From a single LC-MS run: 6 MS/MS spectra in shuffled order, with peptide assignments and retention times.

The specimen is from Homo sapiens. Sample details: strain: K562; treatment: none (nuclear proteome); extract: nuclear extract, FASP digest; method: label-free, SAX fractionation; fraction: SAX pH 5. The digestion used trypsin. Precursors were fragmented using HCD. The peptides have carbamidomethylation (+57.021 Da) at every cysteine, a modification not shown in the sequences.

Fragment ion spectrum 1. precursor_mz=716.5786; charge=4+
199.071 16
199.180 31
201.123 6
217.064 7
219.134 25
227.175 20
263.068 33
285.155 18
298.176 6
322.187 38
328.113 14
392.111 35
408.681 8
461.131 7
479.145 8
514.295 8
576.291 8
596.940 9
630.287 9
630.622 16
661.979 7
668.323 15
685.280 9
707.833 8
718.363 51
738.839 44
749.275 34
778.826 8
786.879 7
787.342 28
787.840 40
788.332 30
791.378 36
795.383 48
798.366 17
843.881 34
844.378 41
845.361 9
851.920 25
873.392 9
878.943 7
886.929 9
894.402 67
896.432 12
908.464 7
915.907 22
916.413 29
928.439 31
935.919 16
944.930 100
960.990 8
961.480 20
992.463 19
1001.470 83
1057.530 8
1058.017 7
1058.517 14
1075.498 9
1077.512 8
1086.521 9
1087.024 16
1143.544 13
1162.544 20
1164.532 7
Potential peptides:
1. M[Oxidation]DESVNGILTTLCNHSFHSQCLQR (99%)
Peak labels:
b2-CH4SO+: 199.071
internal IL-CO: 199.180
internal IL: 227.175
b2+: 263.068
internal NGI: 285.155
b3-CH4SO+: 328.113
b3+: 392.111
b4-H2O+: 461.131
b4+: 479.145
y4+: 576.291
y15+++: 630.287
y15+++ isotope: 630.622
b7-CH4SO+: 685.280
b7+: 749.275
y12-NH3++: 778.826
y12++: 787.342
y12++ isotope: 787.840
y6+: 791.378
b8-CH4SO+: 798.366
y13++: 843.881
y13++ isotope: 844.378
y14++: 894.402
y7+: 928.439
y15-H2O++: 935.919
y15++: 944.930
y16-H2O++: 992.463
y16++: 1001.470
y17++: 1058.017
y17++ isotope: 1058.517
y8+: 1075.498
y18-H2O++: 1077.512
y18++: 1086.521
y18++ isotope: 1087.024
y19++: 1143.544
y9+: 1162.544
RT: 145.8 min

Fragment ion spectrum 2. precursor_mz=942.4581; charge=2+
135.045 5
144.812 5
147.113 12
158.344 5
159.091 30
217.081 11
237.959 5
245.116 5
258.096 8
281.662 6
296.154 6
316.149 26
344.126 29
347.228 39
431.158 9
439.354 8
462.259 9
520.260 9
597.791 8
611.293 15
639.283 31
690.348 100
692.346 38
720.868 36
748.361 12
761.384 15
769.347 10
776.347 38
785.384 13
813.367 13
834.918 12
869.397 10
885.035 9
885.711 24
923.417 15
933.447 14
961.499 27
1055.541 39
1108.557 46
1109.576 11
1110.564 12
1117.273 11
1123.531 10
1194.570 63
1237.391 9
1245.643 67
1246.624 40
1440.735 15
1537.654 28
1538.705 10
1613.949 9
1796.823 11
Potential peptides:
1. SEVWHHFSLAPMDSLK (99%)
Peak labels:
y1+: 147.113
immonium W: 159.091
b2+: 217.081
b3+: 316.149
internal PMD: 344.126
y3+: 347.228
internal PMDS: 431.158
y4+: 462.259
b10++: 597.791
a5+: 611.293
b5+: 639.283
y6+: 690.348
y7+: 761.384
b13++: 769.347
b6+: 776.347
b15++: 869.397
b7+: 923.417
precursor-H2O++: 933.447
y9+: 961.499
y10+: 1108.557
b9+: 1123.531
b10+: 1194.570
y11+: 1245.643
RT: 119.1 min

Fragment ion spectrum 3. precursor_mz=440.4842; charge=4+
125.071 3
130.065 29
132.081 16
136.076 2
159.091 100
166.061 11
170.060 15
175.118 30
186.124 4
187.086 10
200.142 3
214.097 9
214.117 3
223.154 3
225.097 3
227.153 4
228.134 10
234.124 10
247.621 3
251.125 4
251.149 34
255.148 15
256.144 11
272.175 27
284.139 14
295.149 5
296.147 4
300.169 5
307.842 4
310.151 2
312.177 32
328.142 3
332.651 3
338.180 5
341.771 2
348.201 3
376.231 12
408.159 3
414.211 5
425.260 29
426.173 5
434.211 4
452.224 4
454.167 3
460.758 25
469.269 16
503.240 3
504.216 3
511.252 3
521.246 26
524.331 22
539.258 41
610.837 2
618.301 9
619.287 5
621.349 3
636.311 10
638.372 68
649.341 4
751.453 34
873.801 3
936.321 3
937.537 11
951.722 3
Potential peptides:
1. IHSNSPWWLNVIHR (99%)
Peak labels:
immonium W: 159.091
y1+: 175.118
internal NV-CO: 186.124
internal NV: 214.117
a2+: 223.154
internal HS: 225.097
internal LN: 228.134
b2+: 251.149
internal PW-CO: 256.144
internal WL-CO: 272.175
internal PW: 284.139
y2-NH3+: 295.149
internal WL: 300.169
y2+: 312.177
b3+: 338.180
y6++: 376.231
internal WLN: 414.211
y3+: 425.260
internal HSNS: 426.173
b4-H2O+: 434.211
b4+: 452.224
y7-NH3++: 460.758
y7++: 469.269
b5-H2O+: 521.246
y4+: 524.331
b5+: 539.258
y9++: 610.837
b10++: 618.301
b6-NH3+: 619.287
y5-NH3+: 621.349
b6+: 636.311
y5+: 638.372
y6+: 751.453
y7+: 937.537
RT: 129.4 min

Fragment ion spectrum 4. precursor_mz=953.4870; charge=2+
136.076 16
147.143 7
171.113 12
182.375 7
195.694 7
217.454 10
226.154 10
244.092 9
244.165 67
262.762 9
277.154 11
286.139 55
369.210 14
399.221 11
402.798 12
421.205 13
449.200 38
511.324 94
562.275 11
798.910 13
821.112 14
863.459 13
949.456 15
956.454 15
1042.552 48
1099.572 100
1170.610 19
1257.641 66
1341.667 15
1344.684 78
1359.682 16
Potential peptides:
1. GLDYLSSAGPEASFPGLPK (99%)
Peak labels:
immonium Y: 136.076
b2+: 171.113
y2-H2O+: 226.154
y2+: 244.165
internal YL: 277.154
b3+: 286.139
a4+: 421.205
b4+: 449.200
y5+: 511.324
y10+: 1042.552
y11+: 1099.572
y12+: 1170.610
y13+: 1257.641
y14+: 1344.684
RT: 164.8 min

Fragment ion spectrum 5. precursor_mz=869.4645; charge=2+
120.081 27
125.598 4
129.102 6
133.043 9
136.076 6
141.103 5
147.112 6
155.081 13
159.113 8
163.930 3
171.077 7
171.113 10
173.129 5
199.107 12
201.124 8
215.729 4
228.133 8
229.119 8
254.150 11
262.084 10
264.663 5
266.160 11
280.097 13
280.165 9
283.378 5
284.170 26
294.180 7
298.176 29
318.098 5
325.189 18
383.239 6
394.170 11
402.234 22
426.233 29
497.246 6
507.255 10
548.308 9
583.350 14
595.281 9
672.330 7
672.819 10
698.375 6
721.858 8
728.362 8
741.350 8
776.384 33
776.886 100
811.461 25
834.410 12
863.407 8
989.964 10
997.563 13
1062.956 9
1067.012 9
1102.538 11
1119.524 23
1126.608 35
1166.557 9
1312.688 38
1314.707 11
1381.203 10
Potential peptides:
1. TPVQWESVLDLSVHK (99%)
Peak labels:
y1-H2O+: 129.102
y1+: 147.112
a2+: 171.113
b2+: 199.107
y2-H2O+: 266.160
b3-H2O+: 280.165
y2+: 284.170
b3+: 298.176
y3+: 383.239
b4+: 426.233
y5+: 583.350
b5-NH3+: 595.281
y6+: 698.375
b6+: 741.350
y7+: 811.461
y9+: 997.563
y10+: 1126.608
y11+: 1312.688
RT: 153.8 min

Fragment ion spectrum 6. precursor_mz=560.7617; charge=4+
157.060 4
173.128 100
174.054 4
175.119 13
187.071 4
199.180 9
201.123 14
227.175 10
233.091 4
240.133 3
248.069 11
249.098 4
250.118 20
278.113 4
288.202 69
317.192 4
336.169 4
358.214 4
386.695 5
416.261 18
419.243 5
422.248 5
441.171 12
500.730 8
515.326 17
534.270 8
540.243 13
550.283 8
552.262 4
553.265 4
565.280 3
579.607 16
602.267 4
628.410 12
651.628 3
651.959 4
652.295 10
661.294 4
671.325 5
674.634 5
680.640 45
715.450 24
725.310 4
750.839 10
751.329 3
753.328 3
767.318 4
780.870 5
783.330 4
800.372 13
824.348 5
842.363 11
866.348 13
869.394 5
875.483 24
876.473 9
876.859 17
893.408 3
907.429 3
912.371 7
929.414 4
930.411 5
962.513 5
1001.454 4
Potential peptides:
1. SISSEHVNEEKAEEHMDLR (99%)
Peak labels:
a2+: 173.128
y1+: 175.119
b2+: 201.123
y2+: 288.202
y5++: 336.169
internal SSEH: 441.171
y8++: 500.730
y4+: 534.270
y14+++: 579.607
y16+++: 651.628
y16+++ isotope: 651.959
y16+++ 2nd isotope: 652.295
y5+: 671.325
y17+++: 680.640
y12++: 750.839
y6+: 800.372
y7+: 929.414
RT: 31.3 min